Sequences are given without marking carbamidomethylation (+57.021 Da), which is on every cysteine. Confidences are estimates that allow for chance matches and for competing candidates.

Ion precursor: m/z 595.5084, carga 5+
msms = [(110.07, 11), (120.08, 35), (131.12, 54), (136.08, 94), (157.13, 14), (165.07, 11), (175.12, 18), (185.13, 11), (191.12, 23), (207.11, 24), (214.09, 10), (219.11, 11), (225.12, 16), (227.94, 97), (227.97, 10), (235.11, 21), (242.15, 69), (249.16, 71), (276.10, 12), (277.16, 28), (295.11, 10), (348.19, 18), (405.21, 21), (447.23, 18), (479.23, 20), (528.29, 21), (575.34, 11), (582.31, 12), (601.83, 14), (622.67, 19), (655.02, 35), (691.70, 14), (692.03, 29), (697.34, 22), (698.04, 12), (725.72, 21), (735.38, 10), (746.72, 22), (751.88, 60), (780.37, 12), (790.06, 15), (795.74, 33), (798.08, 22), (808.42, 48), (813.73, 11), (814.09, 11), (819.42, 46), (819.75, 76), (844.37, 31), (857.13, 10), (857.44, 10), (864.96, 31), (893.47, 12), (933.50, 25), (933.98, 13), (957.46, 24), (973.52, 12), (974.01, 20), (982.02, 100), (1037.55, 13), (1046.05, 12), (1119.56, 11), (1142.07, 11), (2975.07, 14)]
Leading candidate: LQYLAFM[+15.9949]QPHLLGNEFTHLEFPRR
Assignment confidence: confident
Also possible: nothing close
Chemical formula: C138H205N37O35S
Precursor mass error: -2.1 ppm
Bond coverage: 15 of 23
Precursor neutral mass: 2972.506 Da
Order not shown by the fragments: L1-Q2, G13-E15, T17-E20, F21-R23
Identified fragments: 982.02 [y16++] | 136.08 [imm Y] | 249.16 [internal-YL-CO] | 242.15 [b2] | 751.88 [y12++] | 808.42 [y13++] | 819.42 [y20+++] | 655.02 [y16+++] | 120.08 [imm F] | 795.74 [y19+++] | 864.96 [y14++] | 277.16 [internal-YL] | 933.50 [y15++] | 191.12 [internal-AF-CO] | 746.72 [y18+++] | 405.21 [b3] | 528.29 [y8++] | 479.23 [internal-LAFM[+15.9949]] | 974.01 [y16-NH3++ 13C] | 622.67 [y15+++] | 175.12 [y1] | 225.12 [b2-NH3] | 601.83 [y9++] | 157.13 [internal-LA-CO] | 1046.05 [y17++] | 276.10 [internal-M[+15.9949]Q] | 973.52 [y16-NH3++] | 185.13 [internal-LA] | 1119.56 [y18++] | 575.34 [y4] | 219.11 [internal-AF] | 110.07 [imm H] | 295.11 [internal-FM[+15.9949]]
Looks chimeric with: SFLM[+15.9949]DFM[+15.9949]LR (2+, m/z 596.28): 348.19 [b3] | 582.31 [y4] | 697.34 [y5] | 844.37 [y6] | 957.46 [y7]

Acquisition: The study's record names Mus musculus and Heterocephalus glaber. Experimental condition: extract: in-gel tryptic digest. The sample was digested using trypsin. Setup: Orbitrap Exploris 480, HCD.